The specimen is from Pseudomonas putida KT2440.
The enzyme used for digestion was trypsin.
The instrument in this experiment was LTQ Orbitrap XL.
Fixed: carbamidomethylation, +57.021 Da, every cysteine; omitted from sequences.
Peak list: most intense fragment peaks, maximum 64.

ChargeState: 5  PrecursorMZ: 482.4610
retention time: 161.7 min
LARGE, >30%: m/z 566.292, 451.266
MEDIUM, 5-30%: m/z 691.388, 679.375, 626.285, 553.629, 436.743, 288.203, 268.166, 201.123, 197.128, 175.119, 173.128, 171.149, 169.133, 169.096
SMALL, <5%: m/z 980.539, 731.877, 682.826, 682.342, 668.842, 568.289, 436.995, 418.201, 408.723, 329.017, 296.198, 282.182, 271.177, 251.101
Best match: APVVTVMGHVDHGKTSLLDYIR (90%)
PTMs: none | Calculated mass: 2407.2682 Da | Mass error: +0.2 ppm | Explained intensity: 81% | From protein: Translation initiation factor IF-2 (infB, Q88DV7) | Location: 348-369 | Species: Pseudomonas putida | Residues the ladder does not order: A1-P2, V4-K14, T15-L17
Assigned peaks: 175.12: y1 +R, 288.20: y2 +I, 451.27: y3 +Y, 566.29: y4 +D, 679.38: y5 +L, 980.54: y8 +TSL, 169.10: b2 +AP, 268.17: b3 +V, 271.18: y2-NH3, 169.13: PV-CO internal, 173.13: VT-CO internal, 197.13: PV internal, 201.12: VT internal, 296.20: PVV internal